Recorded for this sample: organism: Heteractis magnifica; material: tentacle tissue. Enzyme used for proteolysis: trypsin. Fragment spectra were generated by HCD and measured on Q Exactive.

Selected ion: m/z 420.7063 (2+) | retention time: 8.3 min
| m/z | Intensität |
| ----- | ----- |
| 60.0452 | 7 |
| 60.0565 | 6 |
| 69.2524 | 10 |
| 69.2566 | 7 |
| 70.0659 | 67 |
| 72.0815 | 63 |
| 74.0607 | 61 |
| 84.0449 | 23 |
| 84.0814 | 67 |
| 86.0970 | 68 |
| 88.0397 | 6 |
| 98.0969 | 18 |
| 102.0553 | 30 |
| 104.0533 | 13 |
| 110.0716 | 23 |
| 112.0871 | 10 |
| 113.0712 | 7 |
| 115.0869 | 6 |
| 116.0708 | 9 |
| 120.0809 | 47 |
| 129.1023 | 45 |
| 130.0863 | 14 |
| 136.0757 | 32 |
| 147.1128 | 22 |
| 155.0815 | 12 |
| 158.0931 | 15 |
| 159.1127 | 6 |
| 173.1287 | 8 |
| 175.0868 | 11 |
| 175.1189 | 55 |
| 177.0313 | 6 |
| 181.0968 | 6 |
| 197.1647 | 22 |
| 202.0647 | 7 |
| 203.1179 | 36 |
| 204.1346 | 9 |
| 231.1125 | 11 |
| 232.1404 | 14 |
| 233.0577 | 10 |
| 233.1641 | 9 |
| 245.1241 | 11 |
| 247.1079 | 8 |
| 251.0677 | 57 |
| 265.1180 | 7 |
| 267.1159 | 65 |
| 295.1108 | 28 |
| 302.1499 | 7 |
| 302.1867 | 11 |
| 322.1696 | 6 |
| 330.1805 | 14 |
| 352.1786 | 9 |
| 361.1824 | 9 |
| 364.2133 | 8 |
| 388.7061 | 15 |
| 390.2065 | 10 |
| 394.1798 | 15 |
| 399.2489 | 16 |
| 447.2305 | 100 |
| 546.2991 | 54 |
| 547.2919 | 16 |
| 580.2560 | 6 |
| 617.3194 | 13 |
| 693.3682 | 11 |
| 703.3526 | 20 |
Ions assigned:
ion	m/z
imm S	60.0452
imm V	72.0815
imm M	104.0533
imm R-NH3	112.0871
imm F	120.0809
y1-NH3	158.0931
y1	175.1189
b2-CH4SO	231.1125
y2-NH3	245.1241
a2	267.1159
b2	295.1108
b3-CH4SO	330.1805
p-CH4SO²⁺	388.7061
y4	390.2065
b3	394.1798
y5	447.2305
y6	546.2991
y7	693.3682
Candidate: M[Oxidation]FVGGASR
Match confidence: 0.99
Calculated monoisotopic mass: 839.3960 Da | Matched intensity: 39% | Cleavages seen: 5 of 7 | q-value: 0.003 | Measured neutral mass: 839.398 Da | Specificity: one end was not made by the enzyme